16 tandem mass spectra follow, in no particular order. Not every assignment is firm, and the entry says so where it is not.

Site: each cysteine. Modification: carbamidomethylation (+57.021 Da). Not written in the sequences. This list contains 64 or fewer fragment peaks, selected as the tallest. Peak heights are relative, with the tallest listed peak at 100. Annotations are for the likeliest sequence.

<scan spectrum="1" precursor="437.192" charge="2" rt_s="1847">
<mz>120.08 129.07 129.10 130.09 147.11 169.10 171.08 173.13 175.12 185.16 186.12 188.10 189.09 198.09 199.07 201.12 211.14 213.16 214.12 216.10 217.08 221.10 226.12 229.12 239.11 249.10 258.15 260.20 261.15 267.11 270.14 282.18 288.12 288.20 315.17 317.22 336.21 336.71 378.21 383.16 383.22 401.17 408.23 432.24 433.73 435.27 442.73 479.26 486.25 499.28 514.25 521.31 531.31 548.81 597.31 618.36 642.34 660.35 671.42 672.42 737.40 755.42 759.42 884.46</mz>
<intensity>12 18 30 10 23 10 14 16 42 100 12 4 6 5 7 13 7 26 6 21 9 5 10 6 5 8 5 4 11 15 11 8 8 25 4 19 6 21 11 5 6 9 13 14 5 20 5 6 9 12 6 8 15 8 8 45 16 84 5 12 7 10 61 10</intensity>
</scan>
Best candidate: unassigned

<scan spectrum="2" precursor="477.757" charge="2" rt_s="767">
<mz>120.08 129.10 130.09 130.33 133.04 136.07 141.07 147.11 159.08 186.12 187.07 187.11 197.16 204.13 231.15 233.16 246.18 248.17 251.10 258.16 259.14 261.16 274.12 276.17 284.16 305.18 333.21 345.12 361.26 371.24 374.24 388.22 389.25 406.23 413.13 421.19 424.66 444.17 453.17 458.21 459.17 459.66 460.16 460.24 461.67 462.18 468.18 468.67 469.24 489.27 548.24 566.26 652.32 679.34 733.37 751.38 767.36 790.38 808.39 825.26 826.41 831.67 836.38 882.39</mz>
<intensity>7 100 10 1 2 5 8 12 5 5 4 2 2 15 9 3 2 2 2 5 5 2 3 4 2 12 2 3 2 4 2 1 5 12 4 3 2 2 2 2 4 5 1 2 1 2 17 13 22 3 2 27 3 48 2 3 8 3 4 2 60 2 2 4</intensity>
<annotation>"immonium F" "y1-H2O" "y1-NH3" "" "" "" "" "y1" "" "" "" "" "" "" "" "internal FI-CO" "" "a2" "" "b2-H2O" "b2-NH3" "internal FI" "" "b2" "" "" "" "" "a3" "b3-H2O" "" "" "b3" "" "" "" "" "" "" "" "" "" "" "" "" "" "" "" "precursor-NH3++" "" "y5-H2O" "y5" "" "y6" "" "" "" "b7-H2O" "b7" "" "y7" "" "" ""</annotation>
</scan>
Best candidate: KFISMNSK - likely

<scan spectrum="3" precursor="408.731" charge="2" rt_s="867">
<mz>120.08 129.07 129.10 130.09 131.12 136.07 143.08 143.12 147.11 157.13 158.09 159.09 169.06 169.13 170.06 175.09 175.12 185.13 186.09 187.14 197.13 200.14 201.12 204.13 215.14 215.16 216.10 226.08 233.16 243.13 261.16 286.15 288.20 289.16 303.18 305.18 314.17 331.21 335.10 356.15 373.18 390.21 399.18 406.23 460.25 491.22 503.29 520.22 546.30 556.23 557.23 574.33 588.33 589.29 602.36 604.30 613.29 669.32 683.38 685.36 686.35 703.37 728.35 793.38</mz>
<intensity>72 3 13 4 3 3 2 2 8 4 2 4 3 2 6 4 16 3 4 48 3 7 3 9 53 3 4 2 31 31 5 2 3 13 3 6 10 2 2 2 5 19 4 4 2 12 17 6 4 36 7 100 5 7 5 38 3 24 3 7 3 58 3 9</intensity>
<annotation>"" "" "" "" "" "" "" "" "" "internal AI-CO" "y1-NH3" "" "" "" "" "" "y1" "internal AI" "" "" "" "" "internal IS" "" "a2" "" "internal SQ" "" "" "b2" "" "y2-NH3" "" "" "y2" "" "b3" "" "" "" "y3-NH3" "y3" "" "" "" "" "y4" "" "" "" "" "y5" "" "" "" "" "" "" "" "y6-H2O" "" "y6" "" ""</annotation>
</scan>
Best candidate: IEAISQR - near certain
Calculated monoisotopic mass: 815.4501 Da | Cleavages seen: 6 of 6 | Protein: Movement protein (B0001.7, H9G2U9)

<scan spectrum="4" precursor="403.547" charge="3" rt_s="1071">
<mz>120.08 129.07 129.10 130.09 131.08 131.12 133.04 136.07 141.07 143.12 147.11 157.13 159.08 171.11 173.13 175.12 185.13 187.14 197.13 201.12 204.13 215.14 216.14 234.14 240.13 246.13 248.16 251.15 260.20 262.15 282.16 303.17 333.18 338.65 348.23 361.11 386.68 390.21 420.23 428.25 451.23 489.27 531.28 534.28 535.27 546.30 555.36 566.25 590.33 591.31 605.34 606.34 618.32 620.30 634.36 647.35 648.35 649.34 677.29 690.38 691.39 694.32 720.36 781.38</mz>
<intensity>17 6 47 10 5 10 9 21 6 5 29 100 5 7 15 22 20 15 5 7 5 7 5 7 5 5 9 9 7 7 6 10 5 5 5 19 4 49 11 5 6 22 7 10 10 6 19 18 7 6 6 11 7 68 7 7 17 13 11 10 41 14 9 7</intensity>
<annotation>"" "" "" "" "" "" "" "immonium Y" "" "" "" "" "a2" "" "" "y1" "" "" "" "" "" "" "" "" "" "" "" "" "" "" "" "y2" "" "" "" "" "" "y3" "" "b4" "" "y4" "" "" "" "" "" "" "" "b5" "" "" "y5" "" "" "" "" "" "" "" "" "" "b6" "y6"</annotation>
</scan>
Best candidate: ADKLYEVSQR - very likely
Calculated monoisotopic mass: 1207.6197 Da | Cleavages seen: 6 of 9 | Protein: CCCH-type zinc finger protein moe-3 (moe-3, Q9XV46)

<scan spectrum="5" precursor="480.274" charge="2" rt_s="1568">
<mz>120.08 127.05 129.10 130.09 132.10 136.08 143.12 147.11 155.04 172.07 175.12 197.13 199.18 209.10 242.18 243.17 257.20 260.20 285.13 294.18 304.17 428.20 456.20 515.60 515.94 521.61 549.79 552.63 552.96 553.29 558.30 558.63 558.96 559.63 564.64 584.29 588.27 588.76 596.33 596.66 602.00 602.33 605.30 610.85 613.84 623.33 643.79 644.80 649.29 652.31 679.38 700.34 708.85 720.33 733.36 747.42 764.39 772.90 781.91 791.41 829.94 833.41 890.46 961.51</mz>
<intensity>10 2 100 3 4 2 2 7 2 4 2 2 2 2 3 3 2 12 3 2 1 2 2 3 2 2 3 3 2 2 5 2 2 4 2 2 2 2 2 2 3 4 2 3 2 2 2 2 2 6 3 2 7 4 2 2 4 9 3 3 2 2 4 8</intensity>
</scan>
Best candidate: not identified

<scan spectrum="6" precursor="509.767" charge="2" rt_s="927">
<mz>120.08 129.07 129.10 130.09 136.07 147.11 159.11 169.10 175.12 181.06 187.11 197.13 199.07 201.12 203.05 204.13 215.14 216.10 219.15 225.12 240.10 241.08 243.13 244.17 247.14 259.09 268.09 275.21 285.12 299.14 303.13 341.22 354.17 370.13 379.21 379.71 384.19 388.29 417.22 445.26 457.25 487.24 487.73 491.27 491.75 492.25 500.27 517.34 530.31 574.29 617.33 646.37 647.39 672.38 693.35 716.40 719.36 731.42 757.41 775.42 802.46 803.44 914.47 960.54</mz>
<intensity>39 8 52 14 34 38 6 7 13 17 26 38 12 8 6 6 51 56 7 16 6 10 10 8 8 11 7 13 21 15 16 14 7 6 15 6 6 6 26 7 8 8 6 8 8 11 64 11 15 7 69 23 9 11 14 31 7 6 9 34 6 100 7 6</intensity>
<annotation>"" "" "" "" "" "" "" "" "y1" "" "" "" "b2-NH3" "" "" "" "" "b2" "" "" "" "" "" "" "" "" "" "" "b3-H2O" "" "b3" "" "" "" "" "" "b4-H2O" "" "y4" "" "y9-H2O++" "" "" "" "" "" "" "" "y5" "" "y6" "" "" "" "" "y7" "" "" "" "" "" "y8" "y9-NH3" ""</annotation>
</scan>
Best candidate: SQSVSIGNAR - near certain
Calculated monoisotopic mass: 1017.5203 Da | Cleavages seen: 6 of 9 | Protein: C2H2-type domain-containing protein (CELE_F57C9.4, H2KYD4)

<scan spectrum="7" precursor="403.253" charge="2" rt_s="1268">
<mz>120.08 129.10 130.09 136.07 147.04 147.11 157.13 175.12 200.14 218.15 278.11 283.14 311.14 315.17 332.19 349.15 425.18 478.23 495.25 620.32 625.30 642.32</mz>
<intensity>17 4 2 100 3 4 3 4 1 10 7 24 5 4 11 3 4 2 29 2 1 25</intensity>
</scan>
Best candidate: unidentified

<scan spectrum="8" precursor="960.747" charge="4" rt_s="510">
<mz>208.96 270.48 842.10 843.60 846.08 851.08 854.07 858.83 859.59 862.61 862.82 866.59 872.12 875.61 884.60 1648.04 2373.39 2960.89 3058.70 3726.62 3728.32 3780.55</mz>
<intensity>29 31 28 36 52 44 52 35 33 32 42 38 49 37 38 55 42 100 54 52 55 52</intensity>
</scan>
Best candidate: unidentified

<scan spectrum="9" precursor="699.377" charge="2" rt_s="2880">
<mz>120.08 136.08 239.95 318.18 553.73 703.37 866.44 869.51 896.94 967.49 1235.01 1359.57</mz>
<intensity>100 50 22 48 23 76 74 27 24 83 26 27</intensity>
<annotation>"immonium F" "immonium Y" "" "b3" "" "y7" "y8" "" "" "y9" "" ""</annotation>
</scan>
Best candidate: IGFLTYGSSPSLR - very likely
Calculated monoisotopic mass: 1396.7351 Da | Cleavages seen: 4 of 12 | Protein: Target of rapamycin homolog (let-363, Q95Q95)

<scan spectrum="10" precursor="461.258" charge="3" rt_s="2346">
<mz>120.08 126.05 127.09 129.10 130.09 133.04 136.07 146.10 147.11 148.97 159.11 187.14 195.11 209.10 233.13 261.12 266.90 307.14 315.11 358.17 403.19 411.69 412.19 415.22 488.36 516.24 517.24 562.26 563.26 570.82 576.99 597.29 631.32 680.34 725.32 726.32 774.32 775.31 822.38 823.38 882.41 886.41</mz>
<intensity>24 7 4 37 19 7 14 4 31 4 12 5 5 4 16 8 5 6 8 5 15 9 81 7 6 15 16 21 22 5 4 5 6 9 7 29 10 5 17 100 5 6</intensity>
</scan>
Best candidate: not identified

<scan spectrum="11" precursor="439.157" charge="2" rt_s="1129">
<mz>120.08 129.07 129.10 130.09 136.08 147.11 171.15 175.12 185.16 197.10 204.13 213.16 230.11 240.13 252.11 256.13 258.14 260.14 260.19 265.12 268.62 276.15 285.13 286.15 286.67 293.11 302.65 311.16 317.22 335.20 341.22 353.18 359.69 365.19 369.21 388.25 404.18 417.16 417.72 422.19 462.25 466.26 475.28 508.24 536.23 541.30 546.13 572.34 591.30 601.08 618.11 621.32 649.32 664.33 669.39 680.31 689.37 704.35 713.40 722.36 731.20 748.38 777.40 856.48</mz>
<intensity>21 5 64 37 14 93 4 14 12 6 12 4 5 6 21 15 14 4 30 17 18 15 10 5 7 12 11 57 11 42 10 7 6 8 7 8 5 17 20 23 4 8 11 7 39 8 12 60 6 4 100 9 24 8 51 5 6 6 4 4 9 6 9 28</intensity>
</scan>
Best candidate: unidentified

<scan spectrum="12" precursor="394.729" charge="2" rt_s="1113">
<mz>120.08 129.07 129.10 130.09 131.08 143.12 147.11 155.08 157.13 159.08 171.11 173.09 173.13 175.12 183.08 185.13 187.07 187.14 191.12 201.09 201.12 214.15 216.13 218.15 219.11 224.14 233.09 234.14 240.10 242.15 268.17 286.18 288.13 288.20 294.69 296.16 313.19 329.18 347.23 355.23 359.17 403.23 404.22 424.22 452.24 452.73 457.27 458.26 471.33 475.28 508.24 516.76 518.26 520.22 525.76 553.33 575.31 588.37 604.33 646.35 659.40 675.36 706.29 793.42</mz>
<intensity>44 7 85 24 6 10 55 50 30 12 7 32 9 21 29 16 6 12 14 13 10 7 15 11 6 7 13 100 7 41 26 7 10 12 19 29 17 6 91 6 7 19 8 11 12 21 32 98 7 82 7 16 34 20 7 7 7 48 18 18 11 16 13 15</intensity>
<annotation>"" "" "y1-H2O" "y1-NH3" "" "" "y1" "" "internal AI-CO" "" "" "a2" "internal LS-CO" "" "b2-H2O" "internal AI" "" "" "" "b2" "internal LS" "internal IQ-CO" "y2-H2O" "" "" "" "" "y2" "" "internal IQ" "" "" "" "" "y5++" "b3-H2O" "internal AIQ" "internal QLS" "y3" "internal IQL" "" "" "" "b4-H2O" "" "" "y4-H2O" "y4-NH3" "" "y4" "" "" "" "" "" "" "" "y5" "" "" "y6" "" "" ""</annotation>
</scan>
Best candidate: EAIQLSK - very likely
Calculated monoisotopic mass: 787.4440 Da | Cleavages seen: 6 of 6 | Protein: Insulin-degrading enzyme (CELE_F44E7.4, O16249)

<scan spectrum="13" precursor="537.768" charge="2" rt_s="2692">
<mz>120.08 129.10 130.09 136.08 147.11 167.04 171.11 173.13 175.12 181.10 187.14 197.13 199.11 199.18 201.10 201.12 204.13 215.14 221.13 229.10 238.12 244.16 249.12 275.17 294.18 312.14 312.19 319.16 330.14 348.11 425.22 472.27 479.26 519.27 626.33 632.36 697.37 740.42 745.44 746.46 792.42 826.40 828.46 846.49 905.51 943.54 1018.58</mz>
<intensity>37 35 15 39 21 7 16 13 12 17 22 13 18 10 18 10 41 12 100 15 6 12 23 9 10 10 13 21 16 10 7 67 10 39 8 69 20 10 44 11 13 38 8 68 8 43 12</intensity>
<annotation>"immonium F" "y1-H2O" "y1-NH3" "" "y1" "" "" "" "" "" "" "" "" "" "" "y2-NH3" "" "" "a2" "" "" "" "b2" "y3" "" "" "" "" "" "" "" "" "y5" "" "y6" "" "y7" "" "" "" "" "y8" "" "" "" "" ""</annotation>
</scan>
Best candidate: TFEAFGFGAK - very likely
Calculated monoisotopic mass: 1073.5182 Da | Cleavages seen: 6 of 9 | Protein: Nicotinic receptor-associated protein 1 (nra-1, Q9XUB9)

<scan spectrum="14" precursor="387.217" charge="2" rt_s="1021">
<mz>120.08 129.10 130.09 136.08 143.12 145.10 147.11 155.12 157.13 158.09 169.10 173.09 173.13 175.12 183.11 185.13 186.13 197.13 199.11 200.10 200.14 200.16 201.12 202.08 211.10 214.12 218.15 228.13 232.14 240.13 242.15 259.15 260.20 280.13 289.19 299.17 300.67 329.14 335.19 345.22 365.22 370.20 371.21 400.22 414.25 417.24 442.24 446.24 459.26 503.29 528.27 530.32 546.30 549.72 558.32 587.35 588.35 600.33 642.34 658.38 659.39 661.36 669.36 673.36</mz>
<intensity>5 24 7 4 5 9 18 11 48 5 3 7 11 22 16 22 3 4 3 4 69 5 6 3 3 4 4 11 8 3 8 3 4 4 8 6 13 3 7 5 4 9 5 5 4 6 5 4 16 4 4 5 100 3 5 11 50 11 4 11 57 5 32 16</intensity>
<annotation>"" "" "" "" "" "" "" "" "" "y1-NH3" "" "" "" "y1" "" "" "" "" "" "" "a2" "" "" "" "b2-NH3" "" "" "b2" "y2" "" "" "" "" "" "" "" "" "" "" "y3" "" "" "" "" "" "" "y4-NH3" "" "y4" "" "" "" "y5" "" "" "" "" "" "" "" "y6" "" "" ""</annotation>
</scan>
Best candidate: NLSNLGR - toss-up; else NLSNIGR - toss-up
I/L variants: identical fragment masses.

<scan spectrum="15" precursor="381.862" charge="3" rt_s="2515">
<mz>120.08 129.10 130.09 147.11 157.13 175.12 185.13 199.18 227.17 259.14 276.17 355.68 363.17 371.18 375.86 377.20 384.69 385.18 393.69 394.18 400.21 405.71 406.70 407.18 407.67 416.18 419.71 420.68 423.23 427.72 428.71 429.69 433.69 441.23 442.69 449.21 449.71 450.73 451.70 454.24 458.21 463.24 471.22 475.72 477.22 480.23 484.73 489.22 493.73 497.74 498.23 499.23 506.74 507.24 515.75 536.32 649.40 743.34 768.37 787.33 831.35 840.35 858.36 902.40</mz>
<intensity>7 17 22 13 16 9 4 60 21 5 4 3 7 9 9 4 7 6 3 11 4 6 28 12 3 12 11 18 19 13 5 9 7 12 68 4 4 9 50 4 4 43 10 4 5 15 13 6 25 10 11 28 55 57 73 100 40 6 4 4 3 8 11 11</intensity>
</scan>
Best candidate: unknown

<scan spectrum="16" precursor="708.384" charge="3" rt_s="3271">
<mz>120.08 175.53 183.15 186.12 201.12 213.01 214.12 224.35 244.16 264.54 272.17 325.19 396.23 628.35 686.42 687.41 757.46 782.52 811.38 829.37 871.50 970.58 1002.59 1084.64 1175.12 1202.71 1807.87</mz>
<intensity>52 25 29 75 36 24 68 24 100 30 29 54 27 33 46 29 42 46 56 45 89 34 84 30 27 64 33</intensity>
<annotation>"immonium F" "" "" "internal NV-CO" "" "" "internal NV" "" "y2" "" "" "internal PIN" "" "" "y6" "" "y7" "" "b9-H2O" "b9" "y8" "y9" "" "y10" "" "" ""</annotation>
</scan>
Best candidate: QGPSFGPGTPINVNAPVFVPK - very likely
Calculated monoisotopic mass: 2122.1211 Da | Cleavages seen: 7 of 20 | Protein: PAN2-PAN3 deadenylation complex subunit PAN3 (panl-3, P34653)

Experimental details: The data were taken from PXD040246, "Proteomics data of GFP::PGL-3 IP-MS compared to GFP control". Sample: Caenorhabditis elegans. Sample conditions: material: embryos; treatment: heat stress (26 °C); extract: GFP-Trap immunoprecipitation. Peptides were generated by digestion with trypsin. Instrument: Orbitrap Exploris 480 (fragmentation by HCD).